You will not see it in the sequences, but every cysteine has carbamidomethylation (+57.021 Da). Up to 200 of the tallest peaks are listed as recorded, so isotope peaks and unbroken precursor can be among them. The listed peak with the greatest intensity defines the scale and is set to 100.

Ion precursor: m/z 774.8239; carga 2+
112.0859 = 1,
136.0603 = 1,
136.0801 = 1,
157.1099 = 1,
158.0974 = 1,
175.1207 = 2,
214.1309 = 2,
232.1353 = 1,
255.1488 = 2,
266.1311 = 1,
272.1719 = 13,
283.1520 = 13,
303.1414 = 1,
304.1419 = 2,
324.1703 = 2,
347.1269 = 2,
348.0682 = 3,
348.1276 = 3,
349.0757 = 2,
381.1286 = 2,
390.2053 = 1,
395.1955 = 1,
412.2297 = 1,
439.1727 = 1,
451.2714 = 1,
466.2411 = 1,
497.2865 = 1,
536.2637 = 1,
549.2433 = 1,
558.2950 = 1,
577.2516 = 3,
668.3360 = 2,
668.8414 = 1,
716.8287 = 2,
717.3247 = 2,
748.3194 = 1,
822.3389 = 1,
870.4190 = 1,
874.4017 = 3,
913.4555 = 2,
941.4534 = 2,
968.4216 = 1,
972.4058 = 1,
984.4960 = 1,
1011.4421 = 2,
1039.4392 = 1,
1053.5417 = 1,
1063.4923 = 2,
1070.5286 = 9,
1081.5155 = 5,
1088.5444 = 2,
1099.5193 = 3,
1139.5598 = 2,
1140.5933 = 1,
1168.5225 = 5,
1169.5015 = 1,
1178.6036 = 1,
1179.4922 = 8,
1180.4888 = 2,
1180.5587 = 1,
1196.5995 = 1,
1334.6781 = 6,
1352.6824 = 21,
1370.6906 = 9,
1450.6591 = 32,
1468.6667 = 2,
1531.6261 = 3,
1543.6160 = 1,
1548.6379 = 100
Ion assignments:
  175.1207 y1 +R
  272.1719 y2 +P
  439.1727 y3 +S(+79.97)
  972.4058 y9
  1168.5225 y11 +PV
  214.1309 b2 +RG
  381.1286 b3 +S(+79.97)
  577.2516 b5 +PV
  748.3194 b7 +GN
  1039.4392 b10 +GYA
  157.1099 y1-H2O
  255.1488 y2-NH3
  412.2297 y4-H3PO4
  283.1520 b3-H3PO4
  870.4190 b9-H3PO4
  941.4534 b10-H3PO4
  1179.4922 b12-H3PO4
  1011.4421 a10
  1548.6379 p
  112.0859 R-NH3 immonium
  1180.4888 b12-H3PO4 iso1
Proposed peptides:
1) RGS(+79.97)PVGNGYAAS(+79.97)PR (prob. 99%)
PTMs: phosphorylation on S3 and phosphorylation on S12 | Chemical formula: C58H95N21O25P2 | Calculated monoisotopic mass: 1547.6283 Da | Intensity explained: 54% | Neutral mass: 1547.633 Da | Stretches of unproven order: R1-G2, P4-V5, G6-N7, G8-A10

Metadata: The sample: organism: Physcomitrella patens. Protease: trypsin. For these measurements the instrument was TripleTOF 5600.